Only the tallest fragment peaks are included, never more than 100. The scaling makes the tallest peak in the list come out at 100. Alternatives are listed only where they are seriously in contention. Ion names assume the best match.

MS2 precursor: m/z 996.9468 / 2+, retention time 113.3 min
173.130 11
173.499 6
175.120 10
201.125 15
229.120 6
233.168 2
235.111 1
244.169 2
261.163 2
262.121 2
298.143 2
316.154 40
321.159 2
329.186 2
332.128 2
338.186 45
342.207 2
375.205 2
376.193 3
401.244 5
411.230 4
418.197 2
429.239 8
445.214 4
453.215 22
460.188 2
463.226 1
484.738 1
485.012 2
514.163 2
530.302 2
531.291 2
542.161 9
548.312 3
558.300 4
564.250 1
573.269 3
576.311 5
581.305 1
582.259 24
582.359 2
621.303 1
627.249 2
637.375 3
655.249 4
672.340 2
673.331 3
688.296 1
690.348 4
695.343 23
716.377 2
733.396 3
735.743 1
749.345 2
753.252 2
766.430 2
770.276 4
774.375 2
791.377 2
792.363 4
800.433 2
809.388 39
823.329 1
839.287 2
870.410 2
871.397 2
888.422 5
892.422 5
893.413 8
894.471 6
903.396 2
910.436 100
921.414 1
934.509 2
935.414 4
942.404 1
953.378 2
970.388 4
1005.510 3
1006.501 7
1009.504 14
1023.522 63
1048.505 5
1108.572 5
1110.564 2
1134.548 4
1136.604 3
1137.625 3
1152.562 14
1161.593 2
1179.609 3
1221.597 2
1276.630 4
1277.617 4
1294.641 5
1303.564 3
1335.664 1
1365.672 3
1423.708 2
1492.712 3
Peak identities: 175.120 y(1) | 338.186 y(2) | 453.215 y(3) | 582.259 y(4) | 695.343 y(5) | 809.388 y(6) | 910.436 y(7) | 1023.522 y(8) | 1152.562 y(9) | 1303.564 y(10) | 201.125 b(2) | 316.154 b(3) | 429.239 b(4) | 576.311 b(5) | 690.348 b(6) | 970.388 b(8) | 321.159 y(2)-NH3 | 564.250 y(4)-H2O | 791.377 y(6)-H2O | 792.363 y(6)-NH3 | 892.422 y(7)-H2O | 893.413 y(7)-NH3 | 1005.510 y(8)-H2O | 1006.501 y(8)-NH3 | 1134.548 y(9)-H2O | 298.143 b(3)-H2O | 411.230 b(4)-H2O | 558.300 b(5)-H2O | 672.340 b(6)-H2O | 673.331 b(6)-NH3 | 173.130 a(2) | 401.244 a(4) | 548.312 a(5) | 942.404 a(8) | 229.120 int. LD | 233.168 int. LF-CO | 261.163 int. LF | 262.121 int. FN | 329.186 int. ITN | 342.207 int. LDL | 375.205 int. LFN | 376.193 int. DLF | 542.161 int. FNC[+47.9847]E
Proposed sequence: SLDLFNC[+47.9847]EITNLEDYR 90%
Modifications: trioxidation on C7 | Chemical formula: C84H129N21O33S | Precursor mass error: +0.4 ppm | Explained intensity: 77% | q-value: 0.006 | Residues the ladder does not order: S1-L2

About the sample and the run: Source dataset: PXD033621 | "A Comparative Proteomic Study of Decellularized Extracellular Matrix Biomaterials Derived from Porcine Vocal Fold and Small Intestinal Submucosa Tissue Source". Sample source (organism): Sus scrofa. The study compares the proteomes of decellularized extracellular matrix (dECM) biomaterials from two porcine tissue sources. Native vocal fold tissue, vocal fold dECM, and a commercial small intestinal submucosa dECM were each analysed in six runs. The sample: material: small intestinal submucosa; treatment: decellularized (commercial). The protein sample was treated with trypsin for digestion. Mass spectrometer used: Orbitrap Fusion.